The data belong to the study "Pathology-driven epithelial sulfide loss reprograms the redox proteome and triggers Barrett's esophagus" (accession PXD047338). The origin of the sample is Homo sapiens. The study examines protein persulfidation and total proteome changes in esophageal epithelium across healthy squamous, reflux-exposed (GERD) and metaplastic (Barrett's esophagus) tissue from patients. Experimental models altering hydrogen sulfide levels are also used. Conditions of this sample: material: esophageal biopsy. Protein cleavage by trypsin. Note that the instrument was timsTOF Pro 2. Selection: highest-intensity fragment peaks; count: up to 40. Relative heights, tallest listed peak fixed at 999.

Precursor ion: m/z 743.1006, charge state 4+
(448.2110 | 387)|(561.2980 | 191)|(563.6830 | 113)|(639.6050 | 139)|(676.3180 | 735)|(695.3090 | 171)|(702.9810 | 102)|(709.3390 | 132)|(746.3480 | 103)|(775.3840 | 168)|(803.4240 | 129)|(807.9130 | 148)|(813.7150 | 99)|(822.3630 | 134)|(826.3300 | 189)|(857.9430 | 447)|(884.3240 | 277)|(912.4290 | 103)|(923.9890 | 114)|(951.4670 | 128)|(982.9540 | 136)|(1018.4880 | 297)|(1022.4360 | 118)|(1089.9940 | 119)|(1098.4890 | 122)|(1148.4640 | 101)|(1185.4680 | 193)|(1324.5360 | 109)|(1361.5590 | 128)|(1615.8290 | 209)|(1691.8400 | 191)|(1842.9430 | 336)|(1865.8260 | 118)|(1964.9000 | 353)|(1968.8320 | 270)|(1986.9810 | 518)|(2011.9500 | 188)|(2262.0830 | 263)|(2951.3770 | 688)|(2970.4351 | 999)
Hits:
1. SSAQLSDGNVGSGATGSRPEGLAAVDIGSER, carrying an aluminium ion in place of three protons (+23.958 Da) at an undetermined site (40%)
Observed mass: 2968.373 Da
Peak assignments:
448.21 y4
561.30 y5
676.32 y6
775.38 y7
857.94 y17++
1842.94 y19
1986.98 y21
884.32 b9